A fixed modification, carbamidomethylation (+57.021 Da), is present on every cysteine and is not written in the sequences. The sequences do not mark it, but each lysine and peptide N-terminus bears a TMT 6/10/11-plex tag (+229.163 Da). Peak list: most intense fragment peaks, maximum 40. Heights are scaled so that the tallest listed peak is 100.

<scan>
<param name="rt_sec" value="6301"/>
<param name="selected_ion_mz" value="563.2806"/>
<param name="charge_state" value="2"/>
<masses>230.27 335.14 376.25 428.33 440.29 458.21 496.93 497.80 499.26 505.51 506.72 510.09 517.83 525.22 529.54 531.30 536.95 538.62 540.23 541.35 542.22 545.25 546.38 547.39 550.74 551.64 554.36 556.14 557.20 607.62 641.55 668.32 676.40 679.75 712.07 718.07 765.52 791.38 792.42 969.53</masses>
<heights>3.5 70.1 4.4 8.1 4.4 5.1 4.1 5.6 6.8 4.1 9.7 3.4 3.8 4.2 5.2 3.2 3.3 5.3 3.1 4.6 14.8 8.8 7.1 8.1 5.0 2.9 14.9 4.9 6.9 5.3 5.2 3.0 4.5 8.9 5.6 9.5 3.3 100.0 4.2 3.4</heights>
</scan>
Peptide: VEAFDCR (high, 85%); or another sequence or form (very low, 15%)
Modifications: only the fixed ones | Calculated mass: 1124.5487 Da | Share of listed intensity explained: 53% | Protein: Acetyl-coenzyme A thioesterase (Acot12, Q99NB7) | Position in protein: 266-272 | Order taken from the database: V1-E2, A3-F4, C6-R7
Explained peaks:
m/z 791.38: b5
m/z 335.14: y2
m/z 554.36: precursor-H2O 2+
m/z 458.21: b2
m/z 676.40: b4
m/z 440.29: b2-H2O
m/z 792.42: b5 13C
m/z 668.32: y5

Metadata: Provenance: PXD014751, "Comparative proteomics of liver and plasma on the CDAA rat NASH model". Sample origin: Rattus norvegicus. The sample: strain: Han Wistar (RjHan:WI); time: 12 weeks on diet; diet: CDAA and CSAA animals mixed in one TMT plex. Proteins were cut into peptides with trypsin. The instrument in this experiment was Orbitrap Fusion Lumos; ions were fragmented by CID. MS2 resolution: low (0.5 m/z tolerance).